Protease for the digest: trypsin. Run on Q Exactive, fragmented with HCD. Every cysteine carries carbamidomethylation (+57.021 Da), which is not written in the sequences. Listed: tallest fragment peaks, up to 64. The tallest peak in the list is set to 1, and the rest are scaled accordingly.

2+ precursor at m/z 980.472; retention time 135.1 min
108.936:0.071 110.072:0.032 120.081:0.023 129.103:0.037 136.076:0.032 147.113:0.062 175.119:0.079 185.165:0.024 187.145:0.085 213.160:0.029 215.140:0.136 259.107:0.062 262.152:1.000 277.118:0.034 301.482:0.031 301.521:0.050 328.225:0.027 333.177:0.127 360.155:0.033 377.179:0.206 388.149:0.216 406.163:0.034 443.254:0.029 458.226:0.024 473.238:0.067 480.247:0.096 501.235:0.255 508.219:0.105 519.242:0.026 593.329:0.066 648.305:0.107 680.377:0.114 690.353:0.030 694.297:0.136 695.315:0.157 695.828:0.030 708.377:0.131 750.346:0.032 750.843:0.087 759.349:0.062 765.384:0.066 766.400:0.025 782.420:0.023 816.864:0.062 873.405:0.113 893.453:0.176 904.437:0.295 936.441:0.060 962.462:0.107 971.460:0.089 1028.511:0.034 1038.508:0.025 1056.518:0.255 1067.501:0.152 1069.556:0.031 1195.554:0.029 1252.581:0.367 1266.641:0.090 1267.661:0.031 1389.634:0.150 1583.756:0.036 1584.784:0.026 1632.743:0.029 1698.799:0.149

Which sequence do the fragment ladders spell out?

With a charge of 2+, the precursor at m/z 980.472 amounts to 1958.929 Da as a neutral molecule.

Here is the y series, read from the C-terminus and starting from water plus a proton (19.018):
y1 175.119: +156.101 = R
y2 262.152: +87.033 = S
y3 377.179: +115.027 = a mass that would fit D
y4 508.219: +131.040 = M
y5 694.297: +186.078 = W
y7 904.437: +210.140 = a gap that fits L/I + P (order open)
y8 1067.501: +163.064 = Y
y9 1195.554: +128.053 = Q
y10 1252.581: +57.027 = G
y11 1389.634: +137.053 = H
From the final y ion to the full peptide (MH+): 570.30 = a stretch that the mass alone does not identify

Start at 1.007 (a proton) and follow the b series from the N-terminus:
b2 215.140: +214.133 = a gap that fits L/I + T (order open)
b3 328.225: +113.085 = L/I
b4 443.254: +115.029 = D
b6 708.377: +265.123 = a gap that fits H + Q (order open)
b7 765.384: +57.007 = G
b8 893.453: +128.069 = Q
b9 1056.518: +163.065 = Y
b11 1266.641: +210.123 = a gap that fits L/I + P (order open)
b13 1583.756: +317.115 = a gap that fits M + W (order open)
b14 1698.799: +115.043 = a mass that would fit D
Last b ion to MH+ minus water: 243.13 = a gap that fits D + K, or R + S (order open)

b 443.254 plus y 1389.634 differs from the neutral mass plus two protons by 128.06 = Q

Sequence with mass gaps: <gap 214.133>LDQHGQY<gap 210.123>WM<gap 115.043>SR. Read L as L or I.

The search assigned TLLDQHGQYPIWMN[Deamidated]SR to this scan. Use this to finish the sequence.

TL weighs 214.132, for the gap of 214.133.
PI weighs 210.137, for the gap of 210.123.
N[Deamidated] weighs 115.027, for the gap of 115.043.
Calculated mass 1958.931 Da; observed 1958.929 Da.

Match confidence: confident, 99%
Annotated peaks:
| m/z | ion |
|---|---|
| 262.152 | y2 |
| 1252.581 | y10 |
| 904.437 | y7 |
| 1056.518 | b9 |
| 377.179 | y3 |
| 893.453 | b8 |
| 695.315 | y11++ |
| 1067.501 | y8 |
| 1389.634 | y11 |
| 1698.799 | b14 |
| 694.297 | y5 |
| 215.140 | b2 |
| 708.377 | b6 |
| 680.377 | a6 |
| 873.405 | y14++ |
| 508.219 | y4 |
| 1266.641 | b11 |
| 971.460 | parent-H2O++ |
| 750.843 | y12-NH3++ |
| 187.145 | a2 |
| 175.119 | y1 |
| 765.384 | b7 |
| 759.349 | y12++ |
| 816.864 | y13++ |
| 1583.756 | b13 |
| 1028.511 | a9 |
| 360.155 | y3-NH3 |
| 750.346 | y12-H2O++ |
| 110.072 | imm H |
| 136.076 | imm Y |
| 690.353 | b6-H2O |
| 443.254 | b4 |
| 1632.743 | y13 |
| 1195.554 | y9 |
| 328.225 | b3 |
| 1038.508 | b9-H2O |